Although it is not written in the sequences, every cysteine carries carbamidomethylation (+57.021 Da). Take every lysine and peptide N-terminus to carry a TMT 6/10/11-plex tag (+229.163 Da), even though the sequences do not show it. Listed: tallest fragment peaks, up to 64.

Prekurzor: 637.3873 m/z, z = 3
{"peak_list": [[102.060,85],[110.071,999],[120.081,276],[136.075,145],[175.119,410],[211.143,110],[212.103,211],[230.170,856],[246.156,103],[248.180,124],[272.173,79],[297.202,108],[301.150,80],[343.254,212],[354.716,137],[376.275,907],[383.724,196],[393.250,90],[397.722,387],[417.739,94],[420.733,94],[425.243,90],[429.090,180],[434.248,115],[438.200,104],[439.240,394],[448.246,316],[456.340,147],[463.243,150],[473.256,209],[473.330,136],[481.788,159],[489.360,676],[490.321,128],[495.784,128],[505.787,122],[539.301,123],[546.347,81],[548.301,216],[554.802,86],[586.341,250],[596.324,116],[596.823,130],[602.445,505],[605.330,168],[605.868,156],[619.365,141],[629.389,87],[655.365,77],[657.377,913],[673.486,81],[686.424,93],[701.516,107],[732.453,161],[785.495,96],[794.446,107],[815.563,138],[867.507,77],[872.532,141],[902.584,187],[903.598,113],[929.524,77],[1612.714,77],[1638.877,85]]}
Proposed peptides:
* NELAHTLSNVILK - almost certain
Molecular formula: C80[13C]8H150N20[15N]2O24; Mass error: -0.1 ppm; Precursor neutral mass: 1909.140 Da; Residues whose order the peaks leave open: N1-E2
Identified fragments: 376.275 y1 | 489.360 y2 | 602.445 y3 | 701.516 y4 | 815.563 y5 | 902.584 y6 | 473.256 b2 | 586.341 b3 | 657.377 b4 | 794.446 b5 | 397.722 b5^2 | 448.246 b6^2 | 548.301 b8^2 | 605.330 b9^2 | 439.240 b6-18^2 | 495.784 b7-18^2 | 539.301 b8-18^2 | 596.324 b9-18^2 | 301.150 int. SNV | 110.071 immonium H | 230.170 intact tag | 596.823 b9-18^2 13C

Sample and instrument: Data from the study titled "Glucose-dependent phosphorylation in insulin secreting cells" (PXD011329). Sampled organism(s): Rattus norvegicus. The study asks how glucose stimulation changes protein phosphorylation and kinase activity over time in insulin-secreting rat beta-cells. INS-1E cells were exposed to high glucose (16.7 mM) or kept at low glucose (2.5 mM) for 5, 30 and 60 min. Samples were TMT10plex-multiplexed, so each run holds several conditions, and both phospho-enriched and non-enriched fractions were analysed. Experimental condition: strain: INS-1E; material: cell lysate; medium: Krebs-Ringer bicarbonate HEPES buffer; multiplexed conditions: high glucose 16.7 mM and low glucose 2.5 mM at 5, 30 and 60 min. Proteins were cut into peptides with trypsin. Measurements were performed with LTQ Orbitrap Elite as the instrument.